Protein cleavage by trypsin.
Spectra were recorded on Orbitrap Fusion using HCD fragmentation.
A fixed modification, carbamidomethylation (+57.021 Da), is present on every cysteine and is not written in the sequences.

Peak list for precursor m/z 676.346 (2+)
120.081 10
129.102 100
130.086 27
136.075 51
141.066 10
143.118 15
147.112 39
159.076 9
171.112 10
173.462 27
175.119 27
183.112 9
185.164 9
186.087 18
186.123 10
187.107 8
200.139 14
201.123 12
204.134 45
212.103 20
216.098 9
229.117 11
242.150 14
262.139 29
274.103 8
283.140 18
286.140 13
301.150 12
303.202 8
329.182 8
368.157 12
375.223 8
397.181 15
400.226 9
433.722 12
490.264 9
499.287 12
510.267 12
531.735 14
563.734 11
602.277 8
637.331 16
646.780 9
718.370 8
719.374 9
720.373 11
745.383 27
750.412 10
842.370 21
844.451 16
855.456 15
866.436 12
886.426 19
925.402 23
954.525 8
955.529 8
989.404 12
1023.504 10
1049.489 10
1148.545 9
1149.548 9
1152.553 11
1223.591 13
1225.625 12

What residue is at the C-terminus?
K (lysine).

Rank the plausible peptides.
  KAEGTDIGNYVGK - 0.99

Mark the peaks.
y1-H2O: 129.10
y1-NH3: 130.09
imm. Y: 136.08
y1: 147.11
b2-NH3: 183.11
y2-H2O: 186.12
y2-NH3: 187.11
b2: 200.14
y2: 204.13
int(GTD): 274.10
int(DIG): 286.14
y3: 303.20
b3: 329.18
b6: 602.28
y6: 637.33
y7: 750.41
b9: 886.43
y10: 1023.50
b10: 1049.49
y11: 1152.55
y12: 1223.59

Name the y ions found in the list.
y1, y2, y3, y6, y7, y10, y11 and y12.

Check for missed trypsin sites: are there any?
1, namely after K1.